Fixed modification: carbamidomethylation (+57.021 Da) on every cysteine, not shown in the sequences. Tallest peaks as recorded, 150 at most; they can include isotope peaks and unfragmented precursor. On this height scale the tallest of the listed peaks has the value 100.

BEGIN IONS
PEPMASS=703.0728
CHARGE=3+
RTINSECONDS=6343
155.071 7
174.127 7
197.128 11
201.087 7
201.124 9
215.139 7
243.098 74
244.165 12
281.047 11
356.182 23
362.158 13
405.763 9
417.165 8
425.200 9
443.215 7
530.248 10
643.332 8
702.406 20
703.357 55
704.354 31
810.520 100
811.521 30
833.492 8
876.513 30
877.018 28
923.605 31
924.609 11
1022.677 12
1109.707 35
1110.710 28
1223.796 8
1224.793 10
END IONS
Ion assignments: 810.520 = y7 | 243.098 = b2 | 1109.707 = y10 | 923.605 = y8 | 811.521 = y7 13C | 876.513 = y16²⁺ | 877.018 = y16²⁺ 13C | 1110.710 = y10 13C | 356.182 = b3 | 1022.677 = y9 | 244.165 = y2 | 924.609 = y8 13C | 197.128 = internal-VP | 201.124 = internal-LS | 425.200 = b4-H2O | 405.763 = y7²⁺ | 417.165 = internal-SEEA | 443.215 = b4 | 201.087 = internal-EA | 215.139 = internal-TI
Putative IDs:
  [Acetyl]-AELSEEALLSVLPTIRVPK: high
Precursor error: +1.4 ppm
Share of listed intensity explained: 72%
Stretches of unproven order: A1-E2, E5-L9, P13-V17, P18-K19

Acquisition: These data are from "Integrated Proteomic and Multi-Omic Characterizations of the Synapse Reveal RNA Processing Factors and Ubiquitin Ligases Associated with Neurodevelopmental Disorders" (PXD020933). The study's record names Homo sapiens and Mus musculus. PSD fractionation (sucrose/Triton/deoxycholate) or antibody immunoprecipitation from cortex lysate; SDS-PAGE, gel slices trypsin-digested, peptides extracted, stage-tip desalting; nanoLC (EASY-nLC1200) on Q Exactive Plus Orbitrap. The sample: strain: hiPSC-derived induced neurons; material: induced neurons; time: 3 weeks; extract: postsynaptic density fraction. The digest was prepared with trypsin. Frag. method: HCD.